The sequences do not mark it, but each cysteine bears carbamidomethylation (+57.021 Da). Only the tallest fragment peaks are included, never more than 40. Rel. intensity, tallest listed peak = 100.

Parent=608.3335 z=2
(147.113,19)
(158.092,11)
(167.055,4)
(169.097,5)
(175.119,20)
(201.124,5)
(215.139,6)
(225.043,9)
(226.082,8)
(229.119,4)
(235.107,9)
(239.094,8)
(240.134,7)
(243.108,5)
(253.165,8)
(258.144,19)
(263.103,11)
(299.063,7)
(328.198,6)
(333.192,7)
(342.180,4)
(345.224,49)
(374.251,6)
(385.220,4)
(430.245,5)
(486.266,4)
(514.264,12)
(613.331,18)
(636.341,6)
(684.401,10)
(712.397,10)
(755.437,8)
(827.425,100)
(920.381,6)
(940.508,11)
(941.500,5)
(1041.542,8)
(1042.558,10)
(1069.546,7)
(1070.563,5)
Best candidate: LRDEVVDLEK
Estimated probability: 99%
Next best: nothing close
Molecular formula: C52H90N14O19 | Calculated mass: 1214.6507 Da | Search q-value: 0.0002 | From protein: 5-methyltetrahydropteroyltriglutamate--homocysteine S-methyltransferase (MMYC01_210175, A0A175VRB1) | Measured neutral mass: 1214.652 Da | Peptide ends: one end was not made by the enzyme | Residues the ladder does not order: L1-D3
Peak labels: 147.113 y1 | 201.124 internal EV-CO | 229.119 internal EV | 253.165 b2-NH3 | 258.144 y2-H2O | 385.220 b3 | 486.266 a4 | 514.264 b4 | 613.331 b5 | 684.401 a6 | 712.397 b6 | 827.425 b7 | 940.508 b8 | 1069.546 b9

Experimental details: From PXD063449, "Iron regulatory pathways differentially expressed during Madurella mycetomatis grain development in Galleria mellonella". This one is from Madurella mycetomatis. Mycelia grown 7 days in iron-deplete medium, ground in liquid nitrogen, SDS lysis, FASP tryptic digest; 250 ng peptides on Dionex RSLCnano with Q Exactive, 2 h 13 min gradient, Top15 DDA; Proteome Discoverer search. Sample conditions: strain: MM55; material: mycelia; treatment: iron limitation; time: 7 days; medium: iron-deplete yeast nitrogen base with glucose and glutamine, pH 6.5; extract: SDS lysate, FASP tryptic digest. The peptides come from proteins digested with trypsin. Acquisition: HCD on Q Exactive.